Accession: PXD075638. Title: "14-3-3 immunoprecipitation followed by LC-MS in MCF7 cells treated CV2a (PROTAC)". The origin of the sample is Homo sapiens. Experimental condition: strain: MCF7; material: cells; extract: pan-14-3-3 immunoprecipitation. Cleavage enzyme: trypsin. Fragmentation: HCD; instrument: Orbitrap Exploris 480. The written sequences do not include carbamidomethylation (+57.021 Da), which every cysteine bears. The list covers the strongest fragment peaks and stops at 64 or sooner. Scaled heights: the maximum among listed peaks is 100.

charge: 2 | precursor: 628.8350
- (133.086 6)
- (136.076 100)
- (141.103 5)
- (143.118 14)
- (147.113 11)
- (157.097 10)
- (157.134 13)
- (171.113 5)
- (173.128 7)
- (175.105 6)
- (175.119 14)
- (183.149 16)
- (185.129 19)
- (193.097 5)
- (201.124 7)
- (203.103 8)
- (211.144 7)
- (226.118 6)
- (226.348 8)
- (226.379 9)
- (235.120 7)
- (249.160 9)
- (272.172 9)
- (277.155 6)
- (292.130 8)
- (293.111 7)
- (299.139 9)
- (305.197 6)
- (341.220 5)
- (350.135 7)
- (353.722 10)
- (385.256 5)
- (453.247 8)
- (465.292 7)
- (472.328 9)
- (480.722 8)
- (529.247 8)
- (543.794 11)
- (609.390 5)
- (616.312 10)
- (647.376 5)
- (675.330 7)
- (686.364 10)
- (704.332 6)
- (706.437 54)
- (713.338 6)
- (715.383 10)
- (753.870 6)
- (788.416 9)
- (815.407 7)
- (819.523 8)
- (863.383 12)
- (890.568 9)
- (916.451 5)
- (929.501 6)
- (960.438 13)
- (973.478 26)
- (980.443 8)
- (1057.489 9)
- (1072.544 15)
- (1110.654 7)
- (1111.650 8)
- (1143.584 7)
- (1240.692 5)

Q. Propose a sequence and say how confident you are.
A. IAVGTEWDIPR
Confidence in the match: very strong
Lower-ranked matches: none

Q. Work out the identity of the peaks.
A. 157.13 (a2) | 175.12 (y1) | 185.13 (b2) | 272.17 (y2) | 341.22 (b4) | 385.26 (y3) | 686.36 (y5) | 815.41 (y6) | 916.45 (y7) | 973.48 (y8) | 1072.54 (y9) | 1143.58 (y10)

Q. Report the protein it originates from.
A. Folliculin-interacting protein 1 (FNIP1, Q8TF40), residues 925 to 935.